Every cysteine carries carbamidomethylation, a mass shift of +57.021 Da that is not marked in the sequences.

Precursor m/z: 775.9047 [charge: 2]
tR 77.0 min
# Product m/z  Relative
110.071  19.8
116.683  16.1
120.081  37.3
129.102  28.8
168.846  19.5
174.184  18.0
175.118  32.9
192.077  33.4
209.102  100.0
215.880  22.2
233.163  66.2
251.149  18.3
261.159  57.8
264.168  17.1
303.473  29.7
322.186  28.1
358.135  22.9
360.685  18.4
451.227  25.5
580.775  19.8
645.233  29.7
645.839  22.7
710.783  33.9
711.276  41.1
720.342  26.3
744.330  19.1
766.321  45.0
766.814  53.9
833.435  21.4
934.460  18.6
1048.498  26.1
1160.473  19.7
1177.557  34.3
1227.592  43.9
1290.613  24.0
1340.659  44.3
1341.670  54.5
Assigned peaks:
m/z 175.118: y1 +R
m/z 720.342: y6
m/z 833.435: y7 +L
m/z 934.460: y8 +T
m/z 645.839: y11^2 +LEN
m/z 261.159: b2 +FI
m/z 1177.557: b10
m/z 580.775: y10-17^2
m/z 233.163: a2
m/z 120.081: Imm-F
What it could be:
- FILENTLDACAKR (0.99)
Theoretical neutral mass: 1549.7923 Da
Mass error: +1.7 ppm
Matched intensity: 28%
Bond coverage: 6 of 12
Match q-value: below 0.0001
Protein: Component of the piezosome (Stressosome) (BATR1942_04320, A0ABM5LVA5)
Location: 191-203
Protein's organism: Bacillus atrophaeus
Measured neutral mass: 1549.795 Da
Residues whose order the peaks leave open: F1-I2, L3-N5, D8-C10, A11-K12

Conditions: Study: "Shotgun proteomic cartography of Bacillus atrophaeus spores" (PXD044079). The biological source of the sample is Bacillus atrophaeus ATCC 9372. Experimental condition: strain: ATCC 9372; material: spores; extract: SDS-PAGE single band, trypsin digest. The peptides come from proteins digested with trypsin. The spectra were recorded on Q Exactive HF.